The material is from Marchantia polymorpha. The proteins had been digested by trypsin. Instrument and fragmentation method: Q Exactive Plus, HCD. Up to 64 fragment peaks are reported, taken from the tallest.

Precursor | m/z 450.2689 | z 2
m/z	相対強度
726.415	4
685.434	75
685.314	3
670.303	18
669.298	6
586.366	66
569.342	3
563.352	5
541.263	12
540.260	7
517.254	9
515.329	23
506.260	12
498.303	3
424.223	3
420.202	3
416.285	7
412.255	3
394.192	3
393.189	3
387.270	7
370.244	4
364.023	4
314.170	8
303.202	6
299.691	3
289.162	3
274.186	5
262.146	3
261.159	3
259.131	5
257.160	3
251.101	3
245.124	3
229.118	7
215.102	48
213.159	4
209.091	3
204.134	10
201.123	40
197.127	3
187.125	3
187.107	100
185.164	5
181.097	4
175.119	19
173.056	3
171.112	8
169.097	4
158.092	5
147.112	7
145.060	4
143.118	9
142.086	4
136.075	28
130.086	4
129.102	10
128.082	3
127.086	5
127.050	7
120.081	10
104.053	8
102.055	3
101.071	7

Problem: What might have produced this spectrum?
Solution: {"N[Deamidated]VVAQLVR": "very high, 98%"}

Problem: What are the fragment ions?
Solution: a(2) at 187.107; y(6) at 685.434; y(5) at 586.366; b(2) at 215.102; y(4) at 515.329; y(1) at 175.119; int VA-CO at 143.118; int VA at 171.112; b(3) at 314.170; y(3) at 387.270; Imm-Q at 101.071; int LV-CO at 185.164; y(2) at 274.186; y(1)-NH3 at 158.092; y(3)-NH3 at 370.244; int LV at 213.159; int VAQL at 412.255; y(4)-NH3 at 498.303; y(5)-NH3 at 569.342; y(2)-NH3 at 257.160

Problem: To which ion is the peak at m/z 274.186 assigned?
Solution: The peak at m/z 274.186 comes from y(2), that is, the last 2 residues (VR), charge 1+.

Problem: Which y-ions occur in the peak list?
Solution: y1, y2, y3, y4, y5 and y6.

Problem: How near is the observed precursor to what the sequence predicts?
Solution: Compared with the calculated m/z (450.2691), the error amounts to -0.4 ppm.